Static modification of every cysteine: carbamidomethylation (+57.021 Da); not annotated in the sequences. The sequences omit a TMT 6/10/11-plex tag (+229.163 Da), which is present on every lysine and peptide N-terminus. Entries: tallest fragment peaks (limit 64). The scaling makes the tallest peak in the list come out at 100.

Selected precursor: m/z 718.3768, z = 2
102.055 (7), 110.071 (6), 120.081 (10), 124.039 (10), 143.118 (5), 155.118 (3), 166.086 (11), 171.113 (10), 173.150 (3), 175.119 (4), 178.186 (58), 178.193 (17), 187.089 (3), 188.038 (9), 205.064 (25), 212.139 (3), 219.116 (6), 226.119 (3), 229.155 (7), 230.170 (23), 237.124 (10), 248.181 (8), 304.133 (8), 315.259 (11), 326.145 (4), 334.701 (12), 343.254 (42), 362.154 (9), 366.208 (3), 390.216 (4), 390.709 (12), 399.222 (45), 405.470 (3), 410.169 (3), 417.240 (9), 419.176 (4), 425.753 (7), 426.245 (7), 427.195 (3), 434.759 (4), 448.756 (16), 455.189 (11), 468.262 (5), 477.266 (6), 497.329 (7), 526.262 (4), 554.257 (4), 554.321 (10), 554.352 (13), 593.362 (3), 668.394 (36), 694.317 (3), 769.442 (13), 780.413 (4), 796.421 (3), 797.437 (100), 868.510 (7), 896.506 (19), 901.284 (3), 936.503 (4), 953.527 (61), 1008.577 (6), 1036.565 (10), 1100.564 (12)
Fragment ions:
166.086: y1 +F
237.124: y2 +A
343.254: b1 +L
497.329: b3 +PG
554.352: b4 +G
668.394: b5 +N
797.437: b6 +E
896.506: b7 +V
953.527: b8 +G
1100.564: b9 +M[Oxidation]
780.413: b6-17
936.503: b8-17
1036.565: b9-64
315.259: a1
769.442: a6
868.510: a7
143.118: internal VA-28
171.113: internal VA
205.064: internal GM[Oxidation]
304.133: internal VGM[Oxidation]
326.145: internal PGGN
455.189: internal PGGNE
554.257: internal PGGNEV
102.055: Imm-E
120.081: Imm-F
230.170: cleaved tag
Assignment: LPGGNEVGM[Oxidation]VAF
ID confidence: high, 99%
Chemical formula: C61[13C]4H103N14[15N]O19S | Calculated monoisotopic mass: 1434.7380 Da | Intensity explained: 59% | Protein match: Acetyl-CoA carboxylase 2 (ACACB, O00763) | Position in protein: 1762-1773 | Taxon: Homo sapiens | Neutral mass: 1434.739 Da | Peptide ends: one end was not made by the enzyme | Order taken from the database: P2-G3

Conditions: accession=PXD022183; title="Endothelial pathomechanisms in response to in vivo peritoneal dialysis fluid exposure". Sample species: Homo sapiens. The study examines how exposure to conventional glucose-based peritoneal dialysis fluid changes the proteome of peritoneal vascular endothelium. Omental arterioles were micro-dissected from biopsies of children on peritoneal dialysis and of age-matched controls with normal renal function, then compared by TMT multiplexed proteomics; a parallel in vitro endothelial cell model tested dialysis fluid with and without alanyl-glutamine. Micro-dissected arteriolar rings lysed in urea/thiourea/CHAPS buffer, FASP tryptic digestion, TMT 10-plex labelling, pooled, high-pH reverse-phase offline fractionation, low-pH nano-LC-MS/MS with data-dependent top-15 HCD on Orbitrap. Digestion was done with trypsin. Mass spectrometer Q Exactive, fragmentation HCD.